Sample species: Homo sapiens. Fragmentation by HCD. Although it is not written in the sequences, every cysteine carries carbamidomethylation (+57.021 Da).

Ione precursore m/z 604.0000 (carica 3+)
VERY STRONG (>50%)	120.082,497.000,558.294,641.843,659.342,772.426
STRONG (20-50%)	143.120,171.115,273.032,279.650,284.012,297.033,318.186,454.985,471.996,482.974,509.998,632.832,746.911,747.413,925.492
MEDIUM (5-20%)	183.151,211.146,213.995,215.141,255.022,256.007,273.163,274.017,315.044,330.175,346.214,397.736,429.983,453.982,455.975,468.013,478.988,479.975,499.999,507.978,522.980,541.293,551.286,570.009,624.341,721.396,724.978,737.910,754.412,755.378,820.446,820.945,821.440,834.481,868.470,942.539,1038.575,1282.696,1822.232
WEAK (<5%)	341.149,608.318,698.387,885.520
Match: GIFPLPAGDGLLTPDAQK
Estimated probability: 0.99
Modifications: none
Elemental formula: C83H132N20O25
Mass error: +6.0 ppm
Bonds covered: 10 of 17
Source protein: C-Jun-amino-terminal kinase-interacting protein 4 (SPAG9, O60271)
Species: Homo sapiens
Measured neutral mass: 1808.978 Da
Order not fixed by the main ion series: G1-I2, P6-D9, P14-D15, A16-K18
Annotation: 558.294 y5; 659.342 y6; 120.082 immonium F; 772.426 y7; 641.843 y13++; 747.413 y15++ iso1; 746.911 y15++; 318.186 b3; 279.650 y5++; 632.832 y13-H2O++; 143.120 a2; 171.115 b2; 925.492 b10; 868.470 b9; 1038.575 b11; 330.175 y6++; 737.910 y15-H2O++; 211.146 internal PL; 215.141 internal LT; 820.945 y16++ iso1; 183.151 internal PL-CO; 551.286 internal PLPAGD; 754.412 y7-H2O; 346.214 y3; 820.446 y16++; 1282.696 y13; 942.539 y9; 885.520 y8; 341.149 internal PAGD; 698.387 y14++